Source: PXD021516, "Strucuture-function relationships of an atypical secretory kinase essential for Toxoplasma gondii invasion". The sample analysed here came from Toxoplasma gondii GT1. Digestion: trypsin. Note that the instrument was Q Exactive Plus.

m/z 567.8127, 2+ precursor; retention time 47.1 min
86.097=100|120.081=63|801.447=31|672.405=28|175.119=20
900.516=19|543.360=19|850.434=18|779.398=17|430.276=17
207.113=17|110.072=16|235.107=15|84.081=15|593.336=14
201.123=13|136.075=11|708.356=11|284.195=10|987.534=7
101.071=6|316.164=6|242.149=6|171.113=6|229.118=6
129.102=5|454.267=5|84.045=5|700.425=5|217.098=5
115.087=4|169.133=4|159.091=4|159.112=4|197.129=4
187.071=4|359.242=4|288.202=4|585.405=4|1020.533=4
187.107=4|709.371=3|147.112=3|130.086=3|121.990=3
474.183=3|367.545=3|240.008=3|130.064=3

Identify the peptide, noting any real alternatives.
{"FSVEEIAALR": "99%"}

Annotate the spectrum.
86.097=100 [imm(L/I)]|120.081=63 [imm(F)]|801.447=31 [y7]|672.405=28 [y6]|175.119=20 [y1]
900.516=19 [y8]|543.360=19 [y5]|850.434=18 [?]|779.398=17 [?]|430.276=17 [y4]
207.113=17 [a2]|110.072=16 [?]|235.107=15 [b2]|84.081=15 [?]|593.336=14 [?]
201.123=13 [internal VE-CO]|136.075=11 [?]|708.356=11 [?]|284.195=10 [?]|987.534=7 [?]
101.071=6 [?]|316.164=6 [b3-H2O]|242.149=6 [?]|171.113=6 [?]|229.118=6 [internal VE]
129.102=5 [?]|454.267=5 [?]|84.045=5 [imm(E-H2O)]|700.425=5 [?]|217.098=5 [b2-H2O]
115.087=4 [?]|169.133=4 [?]|159.091=4 [?]|159.112=4 [internal SV-CO]|197.129=4 [?]
187.071=4 [?]|359.242=4 [y3]|288.202=4 [y2]|585.405=4 [?]|1020.533=4 [?]
187.107=4 [internal SV]|709.371=3 [?]|147.112=3 [?]|130.086=3 [?]|121.990=3 [?]
474.183=3 [?]|367.545=3 [?]|240.008=3 [?]|130.064=3 [?]

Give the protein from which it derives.
Zinc finger (CCCH type) motif-containing protein (TGGT1_268570, S7V581), residues 166 to 175.

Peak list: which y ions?
y1, y2, y3, y4, y5, y6, y7 and y8.